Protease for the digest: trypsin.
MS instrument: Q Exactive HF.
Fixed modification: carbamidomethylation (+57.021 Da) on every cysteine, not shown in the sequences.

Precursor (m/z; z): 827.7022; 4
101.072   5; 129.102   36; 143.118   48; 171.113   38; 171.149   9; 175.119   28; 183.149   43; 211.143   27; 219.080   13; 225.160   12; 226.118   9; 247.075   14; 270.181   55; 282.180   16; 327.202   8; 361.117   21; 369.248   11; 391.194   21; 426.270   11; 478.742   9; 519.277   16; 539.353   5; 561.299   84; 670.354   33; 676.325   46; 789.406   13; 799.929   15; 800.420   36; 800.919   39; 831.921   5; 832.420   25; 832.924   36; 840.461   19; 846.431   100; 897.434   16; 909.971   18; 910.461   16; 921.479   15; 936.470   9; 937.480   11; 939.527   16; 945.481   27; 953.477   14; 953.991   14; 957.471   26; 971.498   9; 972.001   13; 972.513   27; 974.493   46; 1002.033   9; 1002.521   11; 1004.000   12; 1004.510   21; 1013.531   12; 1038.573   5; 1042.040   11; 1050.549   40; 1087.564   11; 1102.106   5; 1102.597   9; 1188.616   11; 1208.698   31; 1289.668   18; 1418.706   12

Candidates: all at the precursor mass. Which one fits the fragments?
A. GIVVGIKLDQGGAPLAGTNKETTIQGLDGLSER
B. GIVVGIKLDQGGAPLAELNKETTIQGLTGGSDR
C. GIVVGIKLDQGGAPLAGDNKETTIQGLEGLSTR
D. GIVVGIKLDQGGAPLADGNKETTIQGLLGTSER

Choose A, GIVVGIKLDQGGAPLAGTNKETTIQGLDGLSER.

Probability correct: 99%
Explained peaks: 101.072 = imm Q, 143.118 = a2, 171.113 = b2, 175.119 = y1, 183.149 = int(PL-CO), 211.143 = int(PL), 226.118 = int(GAP), 270.181 = b3, 282.180 = int(APL), 369.248 = b4, 391.194 = y3, 426.270 = b5, 478.742 = y9-H2O^2, 539.353 = b6, 561.299 = y5, 676.325 = y6, 789.406 = y7, 840.461 = b26^3, 846.431 = y8, 909.971 = y17^2, 936.470 = y18-H2O^2, 945.481 = y18^2, 957.471 = y9-NH3, 974.493 = y9, 1002.033 = y19^2, 1013.531 = y30^3, 1042.040 = y20-NH3^2, 1050.549 = y20^2, 1087.564 = y10, 1102.106 = b23-H2O^2, 1102.597 = b23-NH3^2, 1188.616 = y11, 1208.698 = b13, 1289.668 = y12, 1418.706 = y13